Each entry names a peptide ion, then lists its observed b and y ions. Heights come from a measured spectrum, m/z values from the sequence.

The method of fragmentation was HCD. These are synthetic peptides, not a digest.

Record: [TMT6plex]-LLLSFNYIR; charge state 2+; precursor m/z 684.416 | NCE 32
175.119 96 y1
288.203 6 y2
343.254 100 b1
451.266 9 y3
456.338 75 b2
565.309 4 y4
569.422 59 b3
656.454 35 b4
712.378 12 y5
799.410 40 y6
803.523 21 b5
912.494 61 y7
917.566 67 b6
1025.578 90 y8
1080.629 53 b7
1193.713 28 b8

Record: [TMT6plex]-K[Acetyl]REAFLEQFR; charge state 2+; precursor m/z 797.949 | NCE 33
175.119 100 y1
322.187 20 y2
400.276 25 b1
450.246 90 y3
452.266 14 b5^2
508.808 17 b6^2
556.377 24 b2
573.329 32 b7^2
579.289 8 y4
598.315 10 y9^2
637.359 50 b8^2
685.419 21 b3
692.373 12 y5
710.893 41 b9^2
756.457 17 b4
839.441 12 y6
903.525 9 b5
910.478 36 y7
1016.609 8 b6
1039.521 29 y8
1145.652 38 b7
1273.710 13 b8

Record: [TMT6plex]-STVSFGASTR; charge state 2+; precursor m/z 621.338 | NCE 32
175.119 100 y1
276.167 14 y2
317.202 54 b1
363.199 8 y3
418.250 51 b2
434.236 5 y4
491.257 23 y5
517.318 55 b3
604.350 75 b4
638.326 22 y6
725.358 61 y7
751.419 36 b5
808.440 72 b6
824.426 34 y8
879.477 72 b7
925.474 53 y9
966.509 45 b8
1067.557 29 b9

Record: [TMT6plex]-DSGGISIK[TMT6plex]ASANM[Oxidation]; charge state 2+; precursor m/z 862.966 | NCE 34
166.053 6 y1
280.096 5 y2
345.197 92 b1
432.229 23 b2
489.251 20 b3
546.272 46 b4
608.869 100 b8^2
644.387 60 b9^2
659.356 53 b5
687.903 78 b10^2
723.422 52 b11^2
746.388 64 b6
780.443 76 b12^2
859.472 37 b7
866.460 6 y6
1066.576 4 y8

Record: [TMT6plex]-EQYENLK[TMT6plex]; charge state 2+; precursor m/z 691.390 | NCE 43
359.213 100 b1
376.276 68 y1
487.271 76 b2
489.360 28 y2
603.403 25 y3
650.335 26 b3
732.445 13 y4
779.377 33 b4
893.420 31 b5
895.509 9 y5
1006.504 10 b6
1023.567 5 y6

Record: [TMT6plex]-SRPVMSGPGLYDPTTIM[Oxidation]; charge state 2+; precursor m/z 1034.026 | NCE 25
166.053 11 y1
279.137 11 y2
317.202 1 b1
380.185 6 y3
473.303 4 b2
578.285 43 y5
606.342 2 b10^2
669.424 2 b4
687.874 3 b11^2
693.312 5 y6
745.387 100 b12^2
793.914 2 b13^2
800.465 3 b5
844.437 7 b14^2
856.376 2 y7
887.497 2 b6
894.961 17 b15^2
944.518 2 b7
951.503 23 b16^2
1211.677 3 b10
1374.740 3 b11
1489.767 11 b12

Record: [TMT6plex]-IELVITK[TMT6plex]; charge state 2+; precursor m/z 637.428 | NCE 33
343.254 91 b1
376.276 47 y1
472.297 96 b2
477.323 83 y2
585.381 82 b3
590.407 100 y3
684.449 98 b4
689.476 69 y4
797.533 50 b5
802.560 56 y5
898.581 19 b6
931.603 68 y6

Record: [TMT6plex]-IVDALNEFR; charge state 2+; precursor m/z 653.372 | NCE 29
175.119 25 y1
322.187 100 y2
343.254 37 b1
442.323 14 b2
451.230 1 y3
557.350 95 b3
565.273 4 y4
628.387 18 b4
678.357 4 y5
741.471 23 b5
749.394 92 y6
855.514 15 b6
864.421 15 y7
963.489 37 y8
984.556 72 b7
1131.625 14 b8

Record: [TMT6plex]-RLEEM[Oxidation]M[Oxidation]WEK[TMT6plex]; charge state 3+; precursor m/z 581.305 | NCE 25
314.703 29 b3^2
376.276 76 y1
379.224 59 b4^2
419.720 24 y4^2
452.742 32 b5^2
493.238 10 y5^2
505.318 100 y2
526.259 47 b6^2
619.299 51 b7^2
683.820 45 b8^2
691.398 67 y3
838.433 28 y4
985.468 21 y5